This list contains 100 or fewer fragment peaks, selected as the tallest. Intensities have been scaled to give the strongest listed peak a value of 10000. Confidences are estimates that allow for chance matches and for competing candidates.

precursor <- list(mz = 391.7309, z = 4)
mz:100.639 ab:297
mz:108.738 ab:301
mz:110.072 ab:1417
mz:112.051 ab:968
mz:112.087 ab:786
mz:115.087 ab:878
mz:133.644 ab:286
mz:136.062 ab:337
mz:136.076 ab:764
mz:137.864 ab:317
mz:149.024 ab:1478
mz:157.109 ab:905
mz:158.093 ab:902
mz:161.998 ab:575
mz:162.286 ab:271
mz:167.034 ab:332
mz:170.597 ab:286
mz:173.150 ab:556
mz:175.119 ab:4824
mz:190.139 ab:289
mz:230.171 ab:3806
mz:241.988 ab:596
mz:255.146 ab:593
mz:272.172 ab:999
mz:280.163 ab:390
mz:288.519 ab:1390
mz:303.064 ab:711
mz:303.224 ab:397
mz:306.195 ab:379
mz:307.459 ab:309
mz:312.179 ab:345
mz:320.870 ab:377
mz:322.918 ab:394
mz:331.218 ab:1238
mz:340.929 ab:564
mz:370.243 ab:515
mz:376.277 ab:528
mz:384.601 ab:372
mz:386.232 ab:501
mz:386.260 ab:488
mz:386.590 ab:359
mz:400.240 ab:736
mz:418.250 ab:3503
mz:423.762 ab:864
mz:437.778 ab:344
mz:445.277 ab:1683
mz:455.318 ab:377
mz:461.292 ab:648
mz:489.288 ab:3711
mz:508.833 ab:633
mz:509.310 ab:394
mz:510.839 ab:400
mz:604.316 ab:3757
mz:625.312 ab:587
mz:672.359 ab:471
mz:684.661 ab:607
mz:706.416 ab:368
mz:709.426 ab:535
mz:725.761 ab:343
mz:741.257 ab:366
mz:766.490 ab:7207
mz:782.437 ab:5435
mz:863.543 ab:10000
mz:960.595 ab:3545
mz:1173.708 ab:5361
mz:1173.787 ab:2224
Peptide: (tmt)-TSADPPPK(tmt)HR, high, 99%
Modified residues: a TMT 6/10/11-plex tag on the N-terminus and a TMT 6/10/11-plex tag on K8
Bond coverage: 8 of 9
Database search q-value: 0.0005
Protein match: Zinc finger protein 512B (ZNF512B, Q96KM6)
Position in protein: 814-823
Order not fixed by the main ion series: P7-K8
Identified fragments: 110.072 -> Imm-H, 112.087 -> Imm-R-NH3, 157.109 -> y1-H2O, 158.093 -> y1-NH3, 175.119 -> y1, 230.171 -> whole tag, 288.519 -> y5(3+), 303.224 -> a1, 312.179 -> y2, 320.870 -> y6(3+), 331.218 -> b1, 400.240 -> b2-H2O, 418.250 -> b2, 423.762 -> y5-NH3(2+), 455.318 -> int(PK(tmt)), 461.292 -> a3, 489.288 -> b3, 604.316 -> b4, 766.490 -> y4, 863.543 -> y5, 960.595 -> y6

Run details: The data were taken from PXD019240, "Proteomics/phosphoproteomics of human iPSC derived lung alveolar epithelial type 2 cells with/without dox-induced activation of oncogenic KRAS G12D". Organism: Homo sapiens. Enzyme used for proteolysis: trypsin. The instrument was Q Exactive HF-X. Charge deconvolution was applied to those fragments whose charge was readable.